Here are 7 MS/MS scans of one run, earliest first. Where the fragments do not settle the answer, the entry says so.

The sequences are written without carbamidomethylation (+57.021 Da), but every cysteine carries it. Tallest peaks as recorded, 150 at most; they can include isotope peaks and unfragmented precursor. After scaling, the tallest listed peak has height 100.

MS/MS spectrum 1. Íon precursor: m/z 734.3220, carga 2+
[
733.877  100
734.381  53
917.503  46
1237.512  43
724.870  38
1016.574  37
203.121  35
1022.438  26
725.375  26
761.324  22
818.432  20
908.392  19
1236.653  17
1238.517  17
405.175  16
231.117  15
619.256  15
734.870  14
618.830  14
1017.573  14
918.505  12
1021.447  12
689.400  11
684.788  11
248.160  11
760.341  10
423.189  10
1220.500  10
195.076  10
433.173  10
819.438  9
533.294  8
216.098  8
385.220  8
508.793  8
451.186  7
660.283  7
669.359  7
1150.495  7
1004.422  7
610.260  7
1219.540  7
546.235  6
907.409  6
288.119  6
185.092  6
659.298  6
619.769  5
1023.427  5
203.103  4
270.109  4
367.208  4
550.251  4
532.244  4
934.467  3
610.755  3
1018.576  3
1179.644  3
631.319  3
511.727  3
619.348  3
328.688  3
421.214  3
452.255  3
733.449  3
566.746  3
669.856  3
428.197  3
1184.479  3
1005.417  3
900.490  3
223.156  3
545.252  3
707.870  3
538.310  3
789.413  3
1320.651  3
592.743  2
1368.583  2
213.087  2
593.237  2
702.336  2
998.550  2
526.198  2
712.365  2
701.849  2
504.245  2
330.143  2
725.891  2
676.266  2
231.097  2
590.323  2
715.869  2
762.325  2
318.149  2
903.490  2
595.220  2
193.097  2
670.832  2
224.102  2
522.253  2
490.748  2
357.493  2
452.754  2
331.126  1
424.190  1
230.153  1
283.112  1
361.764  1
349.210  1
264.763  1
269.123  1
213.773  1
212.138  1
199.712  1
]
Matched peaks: 248.16 -> y2 +TK, 385.22 -> y3 +H, 545.25 -> y4 +C, 660.28 -> y5 +N[Deamidated], 761.32 -> y6 +T, 908.39 -> y7 +F, 1022.44 -> y8 +N, 511.73 -> y8^2+, 1150.50 -> y9 +Q, 1237.51 -> y10 +S, 1368.58 -> y11 +M, 684.79 -> y11^2+, 231.12 -> b2 +VM, 318.15 -> b3 +S, 1220.50 -> b10, 230.15 -> y2-H2O, 367.21 -> y3-H2O, 1004.42 -> y8-H2O, 566.75 -> y9-H2O^2+, 610.26 -> y10-H2O^2+, 676.27 -> y11-NH3^2+, 428.20 -> b4-H2O, 203.12 -> a2, 330.14 -> int. SQN, 762.33 -> y6 isotope, 1005.42 -> y8-H2O isotope, 1238.52 -> y10 isotope
Peptide call: VMSQNFTN[Deamidated]CHTK (low, 50%); or VMSQN[Deamidated]FTNCHTK (low, 45%)

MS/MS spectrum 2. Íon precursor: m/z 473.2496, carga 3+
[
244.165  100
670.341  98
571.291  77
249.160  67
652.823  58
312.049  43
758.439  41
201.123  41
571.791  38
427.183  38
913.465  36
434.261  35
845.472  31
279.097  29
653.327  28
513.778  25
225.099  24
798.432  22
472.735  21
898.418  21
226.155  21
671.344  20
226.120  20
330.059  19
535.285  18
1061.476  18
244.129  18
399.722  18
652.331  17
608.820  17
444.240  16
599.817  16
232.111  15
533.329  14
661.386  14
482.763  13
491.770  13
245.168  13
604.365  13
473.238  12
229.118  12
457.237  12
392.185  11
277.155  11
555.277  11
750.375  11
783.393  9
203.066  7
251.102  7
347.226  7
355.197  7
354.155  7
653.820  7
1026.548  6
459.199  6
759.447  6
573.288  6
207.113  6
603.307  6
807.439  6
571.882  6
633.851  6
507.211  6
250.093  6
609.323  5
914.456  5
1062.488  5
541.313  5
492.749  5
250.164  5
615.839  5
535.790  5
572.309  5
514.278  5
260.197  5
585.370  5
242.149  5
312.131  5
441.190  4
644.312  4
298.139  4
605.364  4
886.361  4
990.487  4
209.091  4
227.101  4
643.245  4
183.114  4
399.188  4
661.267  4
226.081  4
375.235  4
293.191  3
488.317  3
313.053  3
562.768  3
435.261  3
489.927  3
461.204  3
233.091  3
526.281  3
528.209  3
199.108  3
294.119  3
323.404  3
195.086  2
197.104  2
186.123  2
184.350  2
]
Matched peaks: 244.17 -> y2 +PK, 573.29 -> y5 +EAE, 670.34 -> y6 +P, 798.43 -> y7 +K, 399.72 -> y7^2+, 913.47 -> y8 +N[Deamidated], 457.24 -> y8^2+, 1026.55 -> y9 +L, 513.78 -> y9^2+, 571.29 -> y10^2+ +D, 652.82 -> y11^2+ +Y, 277.16 -> b2 +IY, 392.19 -> b3 +D, 226.16 -> y2-H2O, 355.20 -> y3-H2O, 555.28 -> y5-H2O, 652.33 -> y6-H2O, 644.31 -> y11-NH3^2+, 249.16 -> a2, 199.11 -> int. PE-CO, 201.12 -> int. DL-CO, 209.09 -> int. PE-H2O, 227.10 -> int. PE, 229.12 -> int. DL, 244.13 -> int. N[Deamidated]K, 251.10 -> int. YD-CO, 279.10 -> int. YD, 298.14 -> int. PEA, 427.18 -> int. PEAE, 507.21 -> int. YDLN[Deamidated], 245.17 -> y2 isotope, 250.16 -> a2 isotope, 514.28 -> y9^2+ isotope, 571.79 -> y10^2+ isotope, 653.33 -> y11^2+ isotope, 671.34 -> y6 isotope
Peptide call: IYDLN[Deamidated]KPEAEPK (high, 99%)

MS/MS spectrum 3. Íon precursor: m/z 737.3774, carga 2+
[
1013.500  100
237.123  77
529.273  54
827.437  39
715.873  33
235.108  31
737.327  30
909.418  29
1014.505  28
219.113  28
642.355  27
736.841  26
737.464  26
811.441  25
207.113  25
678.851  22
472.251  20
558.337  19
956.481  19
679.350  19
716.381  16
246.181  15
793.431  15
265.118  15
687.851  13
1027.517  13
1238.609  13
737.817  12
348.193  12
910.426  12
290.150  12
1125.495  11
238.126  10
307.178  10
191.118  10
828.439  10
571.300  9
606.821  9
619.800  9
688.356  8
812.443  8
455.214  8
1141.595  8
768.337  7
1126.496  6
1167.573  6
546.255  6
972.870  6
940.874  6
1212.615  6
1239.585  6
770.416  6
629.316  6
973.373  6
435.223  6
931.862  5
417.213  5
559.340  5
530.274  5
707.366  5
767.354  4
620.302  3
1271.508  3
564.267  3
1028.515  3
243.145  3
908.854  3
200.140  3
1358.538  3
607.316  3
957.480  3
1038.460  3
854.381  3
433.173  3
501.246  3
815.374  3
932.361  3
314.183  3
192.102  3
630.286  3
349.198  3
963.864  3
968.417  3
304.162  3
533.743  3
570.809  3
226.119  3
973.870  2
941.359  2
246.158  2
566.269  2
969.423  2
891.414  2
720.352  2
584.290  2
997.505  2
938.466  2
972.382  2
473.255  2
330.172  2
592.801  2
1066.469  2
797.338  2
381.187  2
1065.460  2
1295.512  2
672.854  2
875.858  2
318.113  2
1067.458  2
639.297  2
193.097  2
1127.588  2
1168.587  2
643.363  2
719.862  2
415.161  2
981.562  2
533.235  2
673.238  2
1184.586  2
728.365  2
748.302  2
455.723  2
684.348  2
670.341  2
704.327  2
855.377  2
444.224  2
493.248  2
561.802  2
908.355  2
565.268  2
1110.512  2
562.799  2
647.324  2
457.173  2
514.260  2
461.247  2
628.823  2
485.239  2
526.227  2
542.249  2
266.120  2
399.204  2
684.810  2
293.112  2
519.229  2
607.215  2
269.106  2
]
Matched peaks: 304.16 -> y2 +ER, 472.25 -> y4 +PA, 529.27 -> y5 +G, 642.36 -> y6 +L, 770.42 -> y7 +Q, 827.44 -> y8 +G, 956.48 -> y9 +E, 1013.50 -> y10 +G, 1141.60 -> y11 +K, 571.30 -> y11^2+, 606.82 -> y12^2+ +A, 461.25 -> b4, 704.33 -> b7 +GEG, 938.47 -> y9-H2O, 444.22 -> b4-NH3, 501.25 -> b5-NH3, 630.29 -> b6-NH3, 815.37 -> b8-NH3, 728.37 -> p-H2O^2+, 226.12 -> int. GPA, 473.26 -> y4 isotope, 530.27 -> y5 isotope, 643.36 -> y6 isotope, 828.44 -> y8 isotope, 957.48 -> y9 isotope, 1014.51 -> y10 isotope
Peptide call: [Carbamyl]-FAAKGEGQLGPAER (high, 98%)

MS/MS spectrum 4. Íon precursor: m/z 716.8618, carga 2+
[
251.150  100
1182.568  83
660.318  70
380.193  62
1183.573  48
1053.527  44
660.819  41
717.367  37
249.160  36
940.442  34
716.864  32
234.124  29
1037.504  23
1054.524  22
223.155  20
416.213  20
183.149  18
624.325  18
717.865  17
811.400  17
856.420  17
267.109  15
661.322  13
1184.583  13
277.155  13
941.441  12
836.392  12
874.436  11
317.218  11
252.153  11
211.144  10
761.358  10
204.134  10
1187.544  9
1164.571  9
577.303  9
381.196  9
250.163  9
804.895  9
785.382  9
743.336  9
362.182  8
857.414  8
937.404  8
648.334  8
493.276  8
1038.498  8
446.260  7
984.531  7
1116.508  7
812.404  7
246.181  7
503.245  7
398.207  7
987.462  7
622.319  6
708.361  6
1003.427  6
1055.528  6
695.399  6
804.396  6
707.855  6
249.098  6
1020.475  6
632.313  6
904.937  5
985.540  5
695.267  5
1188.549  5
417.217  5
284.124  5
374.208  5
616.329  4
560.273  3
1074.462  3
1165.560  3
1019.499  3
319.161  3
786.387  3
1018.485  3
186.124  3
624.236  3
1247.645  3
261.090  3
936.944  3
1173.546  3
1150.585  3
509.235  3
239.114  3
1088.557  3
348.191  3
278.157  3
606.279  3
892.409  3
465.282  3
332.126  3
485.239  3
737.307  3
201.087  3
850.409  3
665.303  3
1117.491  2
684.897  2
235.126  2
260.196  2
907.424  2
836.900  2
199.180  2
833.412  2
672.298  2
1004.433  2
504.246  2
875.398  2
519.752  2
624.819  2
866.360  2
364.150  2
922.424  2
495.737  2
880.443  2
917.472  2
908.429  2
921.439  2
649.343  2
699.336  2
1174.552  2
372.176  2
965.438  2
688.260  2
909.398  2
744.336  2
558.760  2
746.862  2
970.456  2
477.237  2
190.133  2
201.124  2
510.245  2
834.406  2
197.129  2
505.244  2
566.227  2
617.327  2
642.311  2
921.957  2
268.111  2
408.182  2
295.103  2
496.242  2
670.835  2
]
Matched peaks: 246.18 -> y2 +VK, 317.22 -> y3 +A, 446.26 -> y4 +E, 577.30 -> y5 +M, 648.33 -> y6 +A, 811.40 -> y7 +Y, 940.44 -> y8 +E, 1053.53 -> y9 +I, 1182.57 -> y10 +Q[Deamidated], 660.32 -> y11^2+ +H, 251.15 -> b2 +IH, 380.19 -> b3 +Q[Deamidated], 493.28 -> b4 +I, 622.32 -> b5 +E, 785.38 -> b6 +Y, 856.42 -> b7 +A, 987.46 -> b8 +M, 1116.51 -> b9 +E, 558.76 -> b9^2+, 1187.54 -> b10 +A, 560.27 -> y5-NH3, 362.18 -> b3-H2O, 223.16 -> a2, 465.28 -> a4, 707.86 -> p-H2O^2+, 716.86 -> p^2+, 201.09 -> int. EA, 239.11 -> int. HQ[Deamidated]-CO, 261.09 -> int. ME, 267.11 -> int. HQ[Deamidated], 332.13 -> int. AME, 364.15 -> int. EYA, 372.18 -> int. Q[Deamidated]IE, 477.24 -> int. IEYA, 509.24 -> int. HQ[Deamidated]IE, 252.15 -> b2 isotope, 268.11 -> int. HQ[Deamidated] isotope, 381.20 -> b3 isotope, 649.34 -> y6 isotope, 660.82 -> y11^2+ isotope, 661.32 -> y11^2+ 2nd isotope, 708.36 -> p-H2O^2+ isotope, 717.37 -> p^2+ isotope, 717.87 -> p^2+ 2nd isotope, 786.39 -> b6 isotope, 812.40 -> y7 isotope, 941.44 -> y8 isotope, 1054.52 -> y9 isotope, 1055.53 -> y9 2nd isotope, 1183.57 -> y10 isotope, 1184.58 -> y10 2nd isotope, 1188.55 -> b10 isotope
Peptide call: IHQ[Deamidated]IEYAMEAVK (high, 99%)

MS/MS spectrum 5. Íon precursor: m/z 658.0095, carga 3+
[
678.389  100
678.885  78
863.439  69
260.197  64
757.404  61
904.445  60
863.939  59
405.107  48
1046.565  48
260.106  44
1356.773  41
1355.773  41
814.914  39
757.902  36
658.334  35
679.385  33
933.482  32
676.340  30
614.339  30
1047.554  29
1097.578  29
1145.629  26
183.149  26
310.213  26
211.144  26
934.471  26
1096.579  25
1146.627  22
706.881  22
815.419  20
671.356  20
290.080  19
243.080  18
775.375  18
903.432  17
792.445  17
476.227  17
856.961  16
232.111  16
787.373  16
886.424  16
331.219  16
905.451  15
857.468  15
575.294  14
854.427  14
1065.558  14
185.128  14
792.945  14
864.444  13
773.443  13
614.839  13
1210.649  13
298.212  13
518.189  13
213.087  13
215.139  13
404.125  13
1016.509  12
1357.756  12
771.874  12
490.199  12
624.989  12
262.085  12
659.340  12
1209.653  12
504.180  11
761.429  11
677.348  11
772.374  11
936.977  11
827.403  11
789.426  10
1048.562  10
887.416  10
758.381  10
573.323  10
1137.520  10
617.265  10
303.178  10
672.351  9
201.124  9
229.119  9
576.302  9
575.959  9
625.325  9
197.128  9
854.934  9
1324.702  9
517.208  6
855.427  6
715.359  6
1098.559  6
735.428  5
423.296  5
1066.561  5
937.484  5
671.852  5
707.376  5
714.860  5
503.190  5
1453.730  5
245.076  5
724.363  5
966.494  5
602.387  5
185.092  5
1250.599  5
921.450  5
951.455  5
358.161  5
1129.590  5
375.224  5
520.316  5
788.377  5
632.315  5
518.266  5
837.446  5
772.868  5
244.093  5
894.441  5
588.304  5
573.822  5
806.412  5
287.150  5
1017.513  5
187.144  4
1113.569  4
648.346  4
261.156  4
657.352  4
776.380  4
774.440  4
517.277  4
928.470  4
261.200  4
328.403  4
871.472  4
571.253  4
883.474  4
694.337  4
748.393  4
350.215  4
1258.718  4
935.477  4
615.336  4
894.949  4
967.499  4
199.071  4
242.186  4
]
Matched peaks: 260.20 -> y2 +IK, 375.22 -> y3 +D, 602.39 -> y5 +KV, 933.48 -> y8 +CGN, 1046.57 -> y9 +L, 1145.63 -> y10 +V, 573.32 -> y10^2+, 1258.72 -> y11 +I, 1355.77 -> y12 +P, 678.39 -> y12^2+, 792.45 -> y14^2+ +N[Deamidated]I, 856.96 -> y15^2+ +E, 936.98 -> y16^2+ +C, 624.99 -> y16^3+, 260.11 -> b2 +VC, 504.18 -> b4 +EN[Deamidated], 617.27 -> b5 +I, 827.40 -> b7 +PI, 242.19 -> y2-H2O, 928.47 -> y16-NH3^2+, 232.11 -> a2, 310.21 -> int. PIV, 358.16 -> int. EN[Deamidated]I, 405.11 -> int. CEN[Deamidated], 423.30 -> int. IPIV, 518.19 -> int. CEN[Deamidated]I, 261.20 -> y2 isotope, 573.82 -> y10^2+ isotope, 625.33 -> y16^3+ isotope, 678.89 -> y12^2+ isotope, 679.39 -> y12^2+ 2nd isotope, 792.95 -> y14^2+ isotope, 857.47 -> y15^2+ isotope, 937.48 -> y16^2+ isotope, 1146.63 -> y10 isotope, 1356.77 -> y12 isotope
Peptide call: VCEN[Deamidated]IPIVLCGNKVDIK (high, 99%)

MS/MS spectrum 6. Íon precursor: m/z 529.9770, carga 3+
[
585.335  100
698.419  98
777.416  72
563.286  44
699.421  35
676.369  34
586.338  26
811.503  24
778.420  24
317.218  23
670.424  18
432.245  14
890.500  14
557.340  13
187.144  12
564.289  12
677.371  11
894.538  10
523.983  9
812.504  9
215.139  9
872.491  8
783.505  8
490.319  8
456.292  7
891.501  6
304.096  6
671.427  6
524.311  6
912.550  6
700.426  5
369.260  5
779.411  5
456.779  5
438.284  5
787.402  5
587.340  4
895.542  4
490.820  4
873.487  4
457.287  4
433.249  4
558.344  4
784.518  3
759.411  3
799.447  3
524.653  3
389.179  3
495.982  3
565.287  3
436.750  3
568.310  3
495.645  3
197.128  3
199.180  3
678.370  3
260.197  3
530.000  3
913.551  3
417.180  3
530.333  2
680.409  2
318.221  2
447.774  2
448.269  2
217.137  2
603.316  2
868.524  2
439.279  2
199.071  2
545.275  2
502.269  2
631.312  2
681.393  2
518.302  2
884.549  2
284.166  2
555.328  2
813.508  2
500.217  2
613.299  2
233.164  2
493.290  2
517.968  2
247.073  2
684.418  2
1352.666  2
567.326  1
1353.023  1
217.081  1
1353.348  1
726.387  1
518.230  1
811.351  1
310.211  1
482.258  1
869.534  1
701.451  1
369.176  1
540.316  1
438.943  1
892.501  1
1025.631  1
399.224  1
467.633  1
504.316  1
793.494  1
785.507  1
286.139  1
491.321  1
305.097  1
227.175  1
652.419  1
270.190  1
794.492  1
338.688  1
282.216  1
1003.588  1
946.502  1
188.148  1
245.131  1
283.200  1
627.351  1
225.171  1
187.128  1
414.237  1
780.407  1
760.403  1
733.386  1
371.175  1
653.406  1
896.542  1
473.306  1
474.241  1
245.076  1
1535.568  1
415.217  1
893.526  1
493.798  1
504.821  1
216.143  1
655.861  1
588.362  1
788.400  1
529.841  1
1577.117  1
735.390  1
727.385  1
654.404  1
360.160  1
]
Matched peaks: 260.20 -> y2 +LK, 317.22 -> y3 +G, 432.25 -> y4 +D, 563.29 -> y5 +M, 676.37 -> y6 +L, 338.69 -> y6^2+, 777.42 -> y7 +T, 890.50 -> y8 +L, 1003.59 -> y9 +L, 270.19 -> b2 +RI, 369.26 -> b3 +V, 456.29 -> b4 +S, 585.34 -> b5 +Q[Deamidated], 698.42 -> b6 +L, 811.50 -> b7 +L, 912.55 -> b8 +T, 456.78 -> b8^2+, 1025.63 -> b9 +L, 414.24 -> y4-H2O, 415.22 -> y4-NH3, 545.28 -> y5-H2O, 759.41 -> y7-H2O, 872.49 -> y8-H2O, 436.75 -> y8-H2O^2+, 493.29 -> y9-H2O^2+, 438.28 -> b4-H2O, 567.33 -> b5-H2O, 568.31 -> b5-NH3, 284.17 -> b5-H2O^2+, 680.41 -> b6-H2O, 681.39 -> b6-NH3, 793.49 -> b7-H2O, 894.54 -> b8-H2O, 447.77 -> b8-H2O^2+, 448.27 -> b8-NH3^2+, 504.32 -> b9-H2O^2+, 627.35 -> b11-H2O^2+, 655.86 -> b12-H2O^2+, 557.34 -> a5, 670.42 -> a6, 783.51 -> a7, 187.14 -> int. LT-CO, 197.13 -> int. LT-H2O, 199.07 -> int. SQ[Deamidated]-H2O, 199.18 -> int. LL-CO, 215.14 -> int. LT, 217.08 -> int. SQ[Deamidated], 217.14 -> int. LM-CO, 227.18 -> int. LL, 245.13 -> int. LM, 247.07 -> int. MD, 286.14 -> int. DGL, 304.10 -> int. MDG, 360.16 -> int. LMD, 417.18 -> int. LMDG, 188.15 -> int. LT-CO isotope, 216.14 -> int. LT isotope, 305.10 -> int. MDG isotope, 318.22 -> y3 isotope, 433.25 -> y4 isotope, 504.82 -> b9-H2O^2+ isotope, 558.34 -> a5 isotope, 564.29 -> y5 isotope, 586.34 -> b5 isotope, 587.34 -> b5 2nd isotope, 671.43 -> a6 isotope, 677.37 -> y6 isotope, 678.37 -> y6 2nd isotope, 699.42 -> b6 isotope, 700.43 -> b6 2nd isotope, 778.42 -> y7 isotope, 794.49 -> b7-H2O isotope, 812.50 -> b7 isotope, 813.51 -> b7 2nd isotope, 891.50 -> y8 isotope, 892.50 -> y8 2nd isotope, 895.54 -> b8-H2O isotope, 896.54 -> b8-H2O 2nd isotope, 913.55 -> b8 isotope
Peptide call: RIVSQ[Deamidated]LLTLMDGLK (high, 99%)

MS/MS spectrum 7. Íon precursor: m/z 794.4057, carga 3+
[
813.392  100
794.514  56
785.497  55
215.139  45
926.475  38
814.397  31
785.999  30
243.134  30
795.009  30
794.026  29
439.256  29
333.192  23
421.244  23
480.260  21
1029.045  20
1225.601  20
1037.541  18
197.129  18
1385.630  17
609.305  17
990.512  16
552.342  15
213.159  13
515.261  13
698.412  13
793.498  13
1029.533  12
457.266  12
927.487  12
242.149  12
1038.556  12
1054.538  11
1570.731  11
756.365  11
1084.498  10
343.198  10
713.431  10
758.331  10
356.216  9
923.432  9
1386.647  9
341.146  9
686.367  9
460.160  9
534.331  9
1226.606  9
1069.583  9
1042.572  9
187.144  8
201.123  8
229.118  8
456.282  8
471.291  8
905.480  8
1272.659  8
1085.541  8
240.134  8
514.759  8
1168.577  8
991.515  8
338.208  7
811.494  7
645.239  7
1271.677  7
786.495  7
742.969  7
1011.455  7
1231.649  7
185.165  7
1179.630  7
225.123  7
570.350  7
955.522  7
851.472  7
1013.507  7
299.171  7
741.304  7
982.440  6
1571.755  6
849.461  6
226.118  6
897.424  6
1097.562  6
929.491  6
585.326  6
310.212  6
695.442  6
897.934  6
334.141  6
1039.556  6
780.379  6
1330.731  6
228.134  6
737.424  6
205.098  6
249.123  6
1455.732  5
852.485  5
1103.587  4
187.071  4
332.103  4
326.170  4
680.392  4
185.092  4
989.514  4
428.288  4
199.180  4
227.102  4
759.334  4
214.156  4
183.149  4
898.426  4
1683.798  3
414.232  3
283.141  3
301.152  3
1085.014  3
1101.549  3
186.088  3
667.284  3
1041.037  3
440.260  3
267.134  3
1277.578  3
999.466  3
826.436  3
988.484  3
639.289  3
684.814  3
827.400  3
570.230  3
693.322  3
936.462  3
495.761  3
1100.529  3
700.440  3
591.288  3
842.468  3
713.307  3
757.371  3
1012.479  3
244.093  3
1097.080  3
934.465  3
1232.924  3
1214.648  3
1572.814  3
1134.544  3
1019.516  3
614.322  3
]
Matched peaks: 333.19 -> y2 +WK, 480.26 -> y3 +F, 609.31 -> y4 +E, 756.37 -> y5 +F, 813.39 -> y6 +G, 926.48 -> y7 +I, 1054.54 -> y8 +Q, 1168.58 -> y9 +N, 1225.60 -> y10 +G, 1385.63 -> y11 +C, 693.32 -> y11^2+, 1683.80 -> y14 +LGQ, 1013.51 -> y17^2+ +TLQ, 243.13 -> b2 +EI, 356.22 -> b3 +I, 457.27 -> b4 +T, 570.35 -> b5 +L, 698.41 -> b6 +Q, 811.49 -> b7 +L, 1455.73 -> b13, 591.29 -> y4-H2O, 684.81 -> y11-NH3^2+, 897.42 -> y15-H2O^2+, 225.12 -> b2-H2O, 338.21 -> b3-H2O, 439.26 -> b4-H2O, 552.34 -> b5-H2O, 680.39 -> b6-H2O, 215.14 -> a2, 186.09 -> int. GQ, 205.10 -> int. GF, 214.16 -> int. LQ-CO, 242.15 -> int. LQ, 299.17 -> int. QLG, 332.10 -> int. CGN, 334.14 -> int. GFE, 343.20 -> int. TLQ, 456.28 -> int. ITLQ, 460.16 -> int. QCGN, 440.26 -> b4-H2O isotope, 757.37 -> y5 isotope, 814.40 -> y6 isotope, 1226.61 -> y10 isotope
Peptide call: EIITLQLGQCGNQIGFEFWK (high, 99%)

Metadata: Sample species: Homo sapiens. Conditions of this sample: run type: fraction series; material: cell lysate tryptic digest; method: 2D SCX-RP UHPLC-MS/MS, long gradients; fraction: SCX 50 mM salt step. The proteins underwent trypsin digestion. Peptide fragmentation: HCD.